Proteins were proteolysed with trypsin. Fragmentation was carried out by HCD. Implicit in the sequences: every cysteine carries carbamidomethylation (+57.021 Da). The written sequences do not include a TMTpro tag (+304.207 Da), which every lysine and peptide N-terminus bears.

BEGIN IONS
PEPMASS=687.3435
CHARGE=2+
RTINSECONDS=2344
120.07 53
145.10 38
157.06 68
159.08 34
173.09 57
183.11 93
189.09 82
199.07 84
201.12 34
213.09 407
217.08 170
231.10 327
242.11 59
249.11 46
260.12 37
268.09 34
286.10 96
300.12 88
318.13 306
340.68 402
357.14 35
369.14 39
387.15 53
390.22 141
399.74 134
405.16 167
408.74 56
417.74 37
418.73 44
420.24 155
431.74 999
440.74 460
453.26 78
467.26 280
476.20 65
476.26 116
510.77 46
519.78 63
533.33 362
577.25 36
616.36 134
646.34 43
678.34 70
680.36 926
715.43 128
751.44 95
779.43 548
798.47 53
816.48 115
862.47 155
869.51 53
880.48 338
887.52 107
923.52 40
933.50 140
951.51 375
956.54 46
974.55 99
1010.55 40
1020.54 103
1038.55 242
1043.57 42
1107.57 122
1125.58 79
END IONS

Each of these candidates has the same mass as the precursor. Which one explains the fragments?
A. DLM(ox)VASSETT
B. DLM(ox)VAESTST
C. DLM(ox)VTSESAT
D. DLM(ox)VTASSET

D, sequence DLM(ox)VTASSET. b and y ions that find a matching peak: 5 for A, 5 for B, 6 for C and 10 for D.

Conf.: confident
Fragment assignments: {"120.07": "y1", "145.10": "internal TA-CO", "159.08": "internal AS", "173.09": "internal TA", "183.11": "internal VT-H2O", "189.09": "internal SE-CO", "199.07": "internal SE-H2O", "201.12": "internal VT", "217.08": "internal SE", "231.10": "y2-H2O", "242.11": "internal TAS-H2O", "249.11": "y2", "260.12": "internal TAS", "318.13": "y3-H2O", "405.16": "y4-H2O", "420.24": "b1", "476.20": "y5-H2O", "533.33": "b2", "577.25": "y6-H2O", "616.36": "b3-CH4SO", "678.34": "precursor-H2O^2", "680.36": "b3", "715.43": "b4-CH4SO", "751.44": "a4", "779.43": "b4", "816.48": "b5-CH4SO", "862.47": "b5-H2O", "880.48": "b5", "887.52": "b6-CH4SO", "923.52": "a6", "933.50": "b6-H2O", "951.51": "b6", "974.55": "b7-CH4SO", "1010.55": "a7", "1020.54": "b7-H2O", "1038.55": "b7", "1107.57": "b8-H2O", "1125.58": "b8"}